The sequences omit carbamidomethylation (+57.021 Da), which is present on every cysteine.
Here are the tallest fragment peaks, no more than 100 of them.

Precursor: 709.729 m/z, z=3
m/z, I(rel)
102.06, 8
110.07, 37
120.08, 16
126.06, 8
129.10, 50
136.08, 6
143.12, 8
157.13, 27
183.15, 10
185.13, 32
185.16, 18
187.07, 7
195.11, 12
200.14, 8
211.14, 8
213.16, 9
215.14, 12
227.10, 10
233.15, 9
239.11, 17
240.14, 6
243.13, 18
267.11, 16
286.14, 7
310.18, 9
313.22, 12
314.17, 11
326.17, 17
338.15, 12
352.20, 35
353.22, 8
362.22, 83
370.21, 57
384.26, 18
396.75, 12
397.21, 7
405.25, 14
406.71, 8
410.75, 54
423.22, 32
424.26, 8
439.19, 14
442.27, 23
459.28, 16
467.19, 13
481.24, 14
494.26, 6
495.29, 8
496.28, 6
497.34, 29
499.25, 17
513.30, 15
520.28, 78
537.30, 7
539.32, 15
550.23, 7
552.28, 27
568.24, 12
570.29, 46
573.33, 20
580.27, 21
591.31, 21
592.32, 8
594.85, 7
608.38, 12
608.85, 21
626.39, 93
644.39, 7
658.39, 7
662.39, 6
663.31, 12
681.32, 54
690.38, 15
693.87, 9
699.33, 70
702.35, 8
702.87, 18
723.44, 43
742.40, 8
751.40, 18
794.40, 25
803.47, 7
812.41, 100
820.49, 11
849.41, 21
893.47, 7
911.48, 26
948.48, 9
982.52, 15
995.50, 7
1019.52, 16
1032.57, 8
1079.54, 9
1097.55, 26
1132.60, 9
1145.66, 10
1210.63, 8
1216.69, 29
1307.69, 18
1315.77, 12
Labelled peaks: {"y2": 233.15, "y3": 370.21, "y4": 499.25, "y5": 570.29, "y6": 699.33, "y7": 812.41, "y7^2+": 406.71, "y8": 911.48, "y9": 982.52, "y10": 1097.55, "y11": 1210.63, "y12": 1307.69, "y13^2+": 702.87, "y14^2+": 751.40, "b2": 185.13, "b3": 313.22, "b4": 384.26, "b5": 497.34, "b6": 626.39, "b7": 723.44, "b7^2+": 362.22, "b8": 820.49, "b8^2+": 410.75, "b9^2+": 459.28, "b11": 1145.66, "b11^2+": 573.33, "b12": 1216.69, "b12^2+": 608.85, "b13": 1315.77, "b13^2+": 658.39, "y2-H2O": 215.14, "y3-H2O": 352.20, "y4-H2O": 481.24, "y5-H2O": 552.28, "y6-H2O": 681.32, "y7-H2O": 794.40, "y8-H2O": 893.47, "y10-H2O": 1079.54, "y13-H2O^2+": 693.87, "y14-H2O^2+": 742.40, "b6-H2O": 608.38, "b7-H2O^2+": 353.22, "b8-NH3": 803.47, "a2": 157.13, "int PL-CO": 183.15, "int VI-CO": 185.16, "int DA": 187.07, "int PP": 195.11, "int AK": 200.14, "int PL": 211.14, "int VI": 213.16, "int EP": 227.10, "int HT": 239.11, "int IE": 243.13, "int EH": 267.11, "int DAV": 286.14, "int AIE": 314.17, "int PLD": 326.17, "int AEH": 338.15, "int PLDA": 397.21, "int PPPL": 405.25, "int PPLD": 423.22, "int AEHT": 439.19, "int KAIE": 442.27, "int EAEH": 467.19, "int PPLDA": 494.26, "int PLDAV": 496.28, "int PPPLD": 520.28, "int PPPLDA": 591.31, "immonium E": 102.06, "immonium H": 110.07}
Ranked matches:
1. LAKAIEPPPLDAVIEAEHTL (99%)
PTMs: none | Formula: C97H159N23O30 | Theoretical neutral mass: 2126.1623 Da | Bonds covered: 17 of 19 | Protein: ATP-dependent RNA helicase A (DHX9, Q08211) | Location: 817-836 | Residues whose order the peaks leave open: L1-A2, T19-L20
Likely co-fragmented peptide: RAYLESEVAISEELVQKY/3 at m/z 709.71, with y2 310.18, y4 537.30, b7 849.41, b8 948.48, y8 995.50, b9 1019.52, b10 1132.60

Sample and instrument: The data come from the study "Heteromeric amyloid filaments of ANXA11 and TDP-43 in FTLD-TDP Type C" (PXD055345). The analysed material came from Homo sapiens. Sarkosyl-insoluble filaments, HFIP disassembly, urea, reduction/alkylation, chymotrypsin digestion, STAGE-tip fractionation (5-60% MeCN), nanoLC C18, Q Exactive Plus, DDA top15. Recorded for this sample: material: prefrontal cortex, sarkosyl-insoluble filament extract; clinical group: FTLD-TDP type C; extract: sarkosyl-insoluble, chymotrypsin digest; fraction: 3. Protease used: chymotrypsin. Spectra were acquired by HCD fragmentation; the instrument was Q Exactive Plus.